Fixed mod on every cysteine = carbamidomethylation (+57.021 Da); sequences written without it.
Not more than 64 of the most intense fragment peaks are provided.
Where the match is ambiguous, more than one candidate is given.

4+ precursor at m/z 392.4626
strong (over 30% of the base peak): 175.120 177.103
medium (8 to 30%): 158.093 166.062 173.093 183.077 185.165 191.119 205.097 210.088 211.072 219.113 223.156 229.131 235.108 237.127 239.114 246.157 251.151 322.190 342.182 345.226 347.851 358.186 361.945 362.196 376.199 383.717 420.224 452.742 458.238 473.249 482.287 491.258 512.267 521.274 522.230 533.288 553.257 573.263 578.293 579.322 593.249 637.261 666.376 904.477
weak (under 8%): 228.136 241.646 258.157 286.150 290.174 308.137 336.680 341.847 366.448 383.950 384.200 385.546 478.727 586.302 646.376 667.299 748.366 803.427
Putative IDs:
1) NAGAVIHTHSPHAVR | 0.99
Modified residues: none | Precursor error: +2.4 ppm | Matched intensity: 29% | Backbone bonds with an ion: 9 of 14 | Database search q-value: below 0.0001 | Source protein: Probable methylthioribulose-1-phosphate dehydratase (101745355, A0A8R2AFV3) | Location: 94-108 | Observed mass: 1565.821 Da | Stretches of unproven order: N1-V5, A13-V14
Marked peaks: 175.120 -> y1 | 345.226 -> y3 | 482.287 -> y4 | 241.646 -> y4 2+ | 290.174 -> y5 2+ | 666.376 -> y6 | 803.427 -> y7 | 904.477 -> y8 | 452.742 -> y8 2+ | 521.274 -> y9 2+ | 347.851 -> y9 3+ | 385.546 -> y10 3+ | 512.267 -> y9-H2O 2+ | 158.093 -> a2 | 228.136 -> int(GAV)

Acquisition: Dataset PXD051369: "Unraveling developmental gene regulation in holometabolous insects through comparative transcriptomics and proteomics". The sample was sourced from Bombyx mori. The peptides come from proteins digested with trypsin. Fragmentation was carried out by HCD, with Orbitrap Exploris 480 as the instrument.